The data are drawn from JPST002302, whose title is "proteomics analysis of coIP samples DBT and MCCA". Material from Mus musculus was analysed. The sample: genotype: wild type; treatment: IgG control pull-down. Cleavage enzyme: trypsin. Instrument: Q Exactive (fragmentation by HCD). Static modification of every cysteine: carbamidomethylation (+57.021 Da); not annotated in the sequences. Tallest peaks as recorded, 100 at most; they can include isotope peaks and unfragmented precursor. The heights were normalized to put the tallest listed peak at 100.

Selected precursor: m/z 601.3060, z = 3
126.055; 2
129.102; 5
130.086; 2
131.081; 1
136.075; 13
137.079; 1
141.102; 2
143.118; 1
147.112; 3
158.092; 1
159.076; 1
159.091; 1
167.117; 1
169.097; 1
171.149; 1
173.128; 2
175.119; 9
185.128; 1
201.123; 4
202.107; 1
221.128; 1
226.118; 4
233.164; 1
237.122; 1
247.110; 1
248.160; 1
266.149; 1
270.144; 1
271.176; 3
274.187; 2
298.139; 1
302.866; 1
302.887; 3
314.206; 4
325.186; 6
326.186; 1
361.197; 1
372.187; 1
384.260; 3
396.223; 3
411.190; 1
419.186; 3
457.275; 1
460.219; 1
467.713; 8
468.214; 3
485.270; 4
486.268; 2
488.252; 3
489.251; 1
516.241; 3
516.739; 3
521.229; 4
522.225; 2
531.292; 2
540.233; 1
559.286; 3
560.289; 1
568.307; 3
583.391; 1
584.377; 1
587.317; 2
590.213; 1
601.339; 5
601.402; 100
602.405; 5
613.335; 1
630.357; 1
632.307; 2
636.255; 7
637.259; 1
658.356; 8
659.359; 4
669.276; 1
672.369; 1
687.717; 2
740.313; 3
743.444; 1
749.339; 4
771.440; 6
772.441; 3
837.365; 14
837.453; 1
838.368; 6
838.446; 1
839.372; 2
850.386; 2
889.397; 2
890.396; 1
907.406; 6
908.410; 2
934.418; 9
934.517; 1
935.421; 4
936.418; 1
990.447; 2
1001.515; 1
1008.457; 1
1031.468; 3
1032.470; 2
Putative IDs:
- APQVYVLPPPAEEM[+31.9898]TK (confidence 90%)
PTMs: dioxidation on M14
Elemental formula: C81H128N18O26S
Intensity explained: 39%
Interpreted peaks:
- 129.102: y1-H2O
- 130.086: y1-NH3
- 136.075: imm Y
- 137.079: imm Y M+1
- 141.102: a2
- 147.112: y1
- 169.097: b2
- 248.160: y2
- 266.149: int. PPA
- 298.139: int. PAE
- 325.186: int. PQV
- 396.223: b4
- 411.190: y3
- 419.186: y7^2+
- 467.713: y8^2+
- 468.214: y8^2+ M+1
- 488.252: int. PQVY
- 489.251: int. PQVY M+1
- 516.241: y9^2+
- 516.739: y9^2+ M+1
- 522.225: y4-H2O
- 531.292: a5
- 540.233: y4
- 559.286: b5
- 560.289: b5 M+1
- 587.317: int. PQVYV
- 590.213: int. PAEEM[+31.9898]
- 630.357: a6
- 658.356: b6
- 659.359: b6 M+1
- 669.276: y5
- 740.313: y6
- 743.444: a7
- 771.440: b7
- 772.441: b7 M+1
- 837.365: y7
- 838.368: y7 M+1
- 839.372: y7 M+2
- 934.418: y8
- 935.421: y8 M+1
- 936.418: y8 M+2
- 1031.468: y9
- 1032.470: y9 M+1